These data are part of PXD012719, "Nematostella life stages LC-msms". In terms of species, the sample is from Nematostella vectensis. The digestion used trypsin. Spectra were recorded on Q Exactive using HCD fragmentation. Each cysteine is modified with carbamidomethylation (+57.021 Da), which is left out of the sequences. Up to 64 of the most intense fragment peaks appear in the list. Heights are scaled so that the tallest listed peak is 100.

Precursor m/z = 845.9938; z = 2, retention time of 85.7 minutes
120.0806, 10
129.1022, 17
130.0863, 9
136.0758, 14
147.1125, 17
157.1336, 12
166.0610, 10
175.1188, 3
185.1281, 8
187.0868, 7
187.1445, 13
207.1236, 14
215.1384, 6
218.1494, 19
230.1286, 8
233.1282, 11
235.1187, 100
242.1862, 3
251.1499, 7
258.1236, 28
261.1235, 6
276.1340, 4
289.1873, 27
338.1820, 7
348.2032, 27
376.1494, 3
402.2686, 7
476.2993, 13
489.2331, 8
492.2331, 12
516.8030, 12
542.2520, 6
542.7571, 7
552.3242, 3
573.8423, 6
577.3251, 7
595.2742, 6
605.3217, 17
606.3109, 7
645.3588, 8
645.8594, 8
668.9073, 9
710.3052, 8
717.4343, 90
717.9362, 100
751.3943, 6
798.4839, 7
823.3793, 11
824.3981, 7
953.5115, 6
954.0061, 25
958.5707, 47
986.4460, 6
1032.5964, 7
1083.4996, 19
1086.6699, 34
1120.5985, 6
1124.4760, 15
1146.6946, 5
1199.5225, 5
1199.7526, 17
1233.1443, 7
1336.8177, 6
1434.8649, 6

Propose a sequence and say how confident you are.
AWPHIKPIFQAIAAK
Match confidence: 99%

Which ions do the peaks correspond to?
717.94 = y13++ M+1 | 717.43 = y13++ | 958.57 = y9 | 1086.67 = y10 | 258.12 = b2 | 289.19 = y3 | 348.20 = int(PHI) | 218.15 = y2 | 129.10 = y1-H2O | 605.32 = b5 | 1199.75 = y11 | 147.11 = y1 | 476.30 = int(PHIK) | 492.23 = b4 | 120.08 = imm(F) | 668.91 = y12++ | 130.09 = y1-NH3 | 230.13 = a2 | 645.86 = b11++ M+1 | 645.36 = b11++ | 577.33 = a5 | 402.27 = y4 | 1336.82 = y12